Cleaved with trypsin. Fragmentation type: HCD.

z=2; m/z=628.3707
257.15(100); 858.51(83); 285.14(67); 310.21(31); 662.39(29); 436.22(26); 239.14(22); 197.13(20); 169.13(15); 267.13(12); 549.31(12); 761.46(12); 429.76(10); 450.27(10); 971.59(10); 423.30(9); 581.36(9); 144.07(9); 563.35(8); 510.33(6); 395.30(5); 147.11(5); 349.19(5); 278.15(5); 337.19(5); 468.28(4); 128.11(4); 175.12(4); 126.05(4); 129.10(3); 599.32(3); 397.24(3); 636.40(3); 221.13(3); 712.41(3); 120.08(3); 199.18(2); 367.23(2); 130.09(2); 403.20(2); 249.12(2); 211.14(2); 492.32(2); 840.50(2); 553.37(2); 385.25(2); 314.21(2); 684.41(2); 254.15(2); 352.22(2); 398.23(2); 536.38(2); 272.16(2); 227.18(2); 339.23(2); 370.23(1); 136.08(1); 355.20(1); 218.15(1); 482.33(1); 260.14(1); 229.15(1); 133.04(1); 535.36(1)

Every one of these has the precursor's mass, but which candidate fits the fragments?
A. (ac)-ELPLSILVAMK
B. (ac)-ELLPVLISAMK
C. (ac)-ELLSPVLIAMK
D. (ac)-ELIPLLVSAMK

Choose B, (ac)-ELLPVLISAMK.

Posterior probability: 0.99
Annotation: y1-18 129.10; y1-17 130.09; a1 144.07; y1 147.11; internal PV-28 169.13; internal PV 197.13; internal LL-28 199.18; internal LP 211.14; internal LL 227.18; internal ISA-18 254.15; a2 257.15; y2-18 260.14; b2-18 267.13; internal ISA 272.16; y2 278.15; b2 285.14; internal LPV 310.21; internal LIS 314.21; y3 349.19; a3 370.23; internal LISA 385.25; b3 398.23; internal ISAM 403.20; internal LLPV 423.30; y8^2+ 429.76; y4 436.22; internal PVLIS 510.33; y5 549.31; internal PVLISA 581.36; y6 662.39; y7 761.46; y8-18 840.50; y8 858.51; y9 971.59